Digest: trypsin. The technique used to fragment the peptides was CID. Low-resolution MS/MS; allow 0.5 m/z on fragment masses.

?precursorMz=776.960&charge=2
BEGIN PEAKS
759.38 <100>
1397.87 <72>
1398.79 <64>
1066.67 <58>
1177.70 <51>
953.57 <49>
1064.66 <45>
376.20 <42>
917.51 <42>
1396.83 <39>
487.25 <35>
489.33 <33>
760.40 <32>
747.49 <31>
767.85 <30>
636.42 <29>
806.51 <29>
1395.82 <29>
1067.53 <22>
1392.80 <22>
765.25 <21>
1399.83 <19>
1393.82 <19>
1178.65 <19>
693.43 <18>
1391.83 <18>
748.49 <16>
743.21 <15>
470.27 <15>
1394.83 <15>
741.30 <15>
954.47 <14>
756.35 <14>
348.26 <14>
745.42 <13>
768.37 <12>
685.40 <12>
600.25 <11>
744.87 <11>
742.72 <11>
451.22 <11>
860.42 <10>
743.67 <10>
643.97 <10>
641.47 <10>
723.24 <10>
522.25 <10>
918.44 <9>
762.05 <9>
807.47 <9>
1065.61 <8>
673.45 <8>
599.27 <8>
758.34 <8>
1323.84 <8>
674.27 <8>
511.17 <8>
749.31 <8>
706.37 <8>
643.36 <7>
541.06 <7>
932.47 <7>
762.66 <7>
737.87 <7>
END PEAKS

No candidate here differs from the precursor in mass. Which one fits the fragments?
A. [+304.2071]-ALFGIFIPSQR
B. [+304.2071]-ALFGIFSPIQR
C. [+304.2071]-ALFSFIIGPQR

[+304.2071]-ALFGIFIPSQR, listed as A. Matches (b and y ions) = 14 for A, 12 for B and 7 for C.

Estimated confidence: near certain
Interpreted peaks:
- a1, 348.26
- b1, 376.20
- y4-NH3, 470.27
- y4, 487.25
- b2, 489.33
- y5, 600.25
- b3, 636.42
- b4, 693.43
- y6, 747.49
- y6 isotope, 748.49
- precursor-H2O++, 767.85
- b5, 806.51
- b5 isotope, 807.47
- y7, 860.42
- y8, 917.51
- y8 isotope, 918.44
- b6, 953.57
- b6 isotope, 954.47
- y9, 1064.66
- y9 isotope, 1065.61
- b7, 1066.67
- b7 isotope, 1067.53
- y10, 1177.70
- y10 isotope, 1178.65